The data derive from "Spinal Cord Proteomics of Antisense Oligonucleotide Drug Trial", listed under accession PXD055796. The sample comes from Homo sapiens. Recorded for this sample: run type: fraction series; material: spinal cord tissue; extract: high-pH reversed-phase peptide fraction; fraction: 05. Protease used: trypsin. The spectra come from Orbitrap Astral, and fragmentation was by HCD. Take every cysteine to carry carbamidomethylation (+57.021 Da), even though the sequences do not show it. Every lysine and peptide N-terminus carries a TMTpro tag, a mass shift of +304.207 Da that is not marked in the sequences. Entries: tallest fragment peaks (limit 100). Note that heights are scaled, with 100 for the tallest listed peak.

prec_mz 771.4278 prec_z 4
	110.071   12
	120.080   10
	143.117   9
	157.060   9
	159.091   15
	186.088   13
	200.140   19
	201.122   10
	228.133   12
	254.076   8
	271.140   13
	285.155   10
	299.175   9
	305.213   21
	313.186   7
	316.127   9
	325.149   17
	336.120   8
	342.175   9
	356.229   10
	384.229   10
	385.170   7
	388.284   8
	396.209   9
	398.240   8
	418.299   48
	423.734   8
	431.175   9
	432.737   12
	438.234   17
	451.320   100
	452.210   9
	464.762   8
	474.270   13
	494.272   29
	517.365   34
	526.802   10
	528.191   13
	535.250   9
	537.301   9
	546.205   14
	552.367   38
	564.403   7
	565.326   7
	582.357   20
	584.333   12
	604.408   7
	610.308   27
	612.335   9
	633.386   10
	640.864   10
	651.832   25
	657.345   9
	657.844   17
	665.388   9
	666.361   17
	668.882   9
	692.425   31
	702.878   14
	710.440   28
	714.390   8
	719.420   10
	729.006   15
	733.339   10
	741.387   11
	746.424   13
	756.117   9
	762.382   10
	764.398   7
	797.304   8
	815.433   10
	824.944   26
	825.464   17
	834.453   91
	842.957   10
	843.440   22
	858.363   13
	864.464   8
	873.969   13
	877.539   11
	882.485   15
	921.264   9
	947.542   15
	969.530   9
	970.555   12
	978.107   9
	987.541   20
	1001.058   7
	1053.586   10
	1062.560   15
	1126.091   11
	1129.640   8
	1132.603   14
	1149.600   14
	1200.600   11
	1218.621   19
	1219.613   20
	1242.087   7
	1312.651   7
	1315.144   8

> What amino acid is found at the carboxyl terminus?
It is lysine (K).

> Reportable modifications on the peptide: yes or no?
Yes, the peptide carries deamidation on N21.

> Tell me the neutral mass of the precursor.
The neutral mass is 3081.682 Da, from (m/z − 1.00728) × 4.

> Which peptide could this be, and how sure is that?
LVSDDLDSSLANLVGNLGIGN(deam)GTTK
Certainty: 0.99
Not ruled out: none

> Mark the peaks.
228.133 internal GIG
271.140 internal VGN
285.155 internal GNL
305.213 cleaved tag
342.175 internal GNLG
398.240 internal ANLV
418.299 b1
431.175 internal SDDL
432.737 y6-H2O 2+
451.320 y1
517.365 b2
526.802 y8 2+
552.367 y2
604.408 b3
668.882 y11 2+
692.425 y4-H2O
710.440 y4
719.420 b4
825.464 y5
834.453 b5
864.464 y6-H2O
882.485 y6
947.542 b6
1062.560 b7
1149.600 b8
1218.621 b9-H2O

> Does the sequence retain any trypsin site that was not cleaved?
Zero missed sites.

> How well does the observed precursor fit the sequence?
m/z (calc) = 771.4245; error = +4.2 ppm.